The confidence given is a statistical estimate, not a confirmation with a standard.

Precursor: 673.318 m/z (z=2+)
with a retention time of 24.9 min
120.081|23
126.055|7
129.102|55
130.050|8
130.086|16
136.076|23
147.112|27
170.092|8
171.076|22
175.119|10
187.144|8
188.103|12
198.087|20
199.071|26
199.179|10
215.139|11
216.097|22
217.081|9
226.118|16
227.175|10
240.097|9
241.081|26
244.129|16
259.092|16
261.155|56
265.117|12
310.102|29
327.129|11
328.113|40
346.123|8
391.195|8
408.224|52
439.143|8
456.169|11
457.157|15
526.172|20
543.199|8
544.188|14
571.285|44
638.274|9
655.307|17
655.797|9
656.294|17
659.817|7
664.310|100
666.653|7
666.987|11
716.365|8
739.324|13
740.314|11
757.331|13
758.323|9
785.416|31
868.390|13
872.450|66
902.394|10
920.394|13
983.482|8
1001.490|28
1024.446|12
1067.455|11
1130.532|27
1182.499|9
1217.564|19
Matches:
1. QSEESITYFNK [very high]
Modifications: none
Monoisotopic mass: 1344.6198 Da
Matched intensity: 77%
Bond coverage: 9 of 10
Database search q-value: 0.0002
Residues the ladder does not order: I6-T7
Peak annotations: [(120.081, "Imm-F"), (129.102, "y1-H2O"), (130.086, "y1-NH3"), (136.076, "Imm-Y"), (147.112, "y1"), (187.144, "internal IT-CO"), (188.103, "a2"), (198.087, "b2-H2O"), (199.071, "b2-NH3"), (215.139, "internal IT"), (216.097, "b2"), (217.081, "internal SE"), (241.081, "internal EE-H2O"), (244.129, "y2-NH3"), (259.092, "internal EE"), (261.155, "y2"), (265.117, "internal TY"), (327.129, "b3-H2O"), (328.113, "b3-NH3"), (346.123, "internal SEE"), (391.195, "y3-NH3"), (408.224, "y3"), (456.169, "b4-H2O"), (457.157, "b4-NH3"), (543.199, "b5-H2O"), (544.188, "b5-NH3"), (571.285, "y4"), (655.307, "y5-NH3"), (664.310, "precursor-H2O^2"), (757.331, "b7-H2O"), (758.323, "b7-NH3"), (785.416, "y6"), (872.450, "y7"), (920.394, "b8-H2O"), (983.482, "y8-H2O"), (1001.490, "y8"), (1067.455, "b9-H2O"), (1130.532, "y9"), (1182.499, "b10-NH3"), (1217.564, "y10")]

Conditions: Peptides were produced with trypsin as the protease. Fragmented by HCD.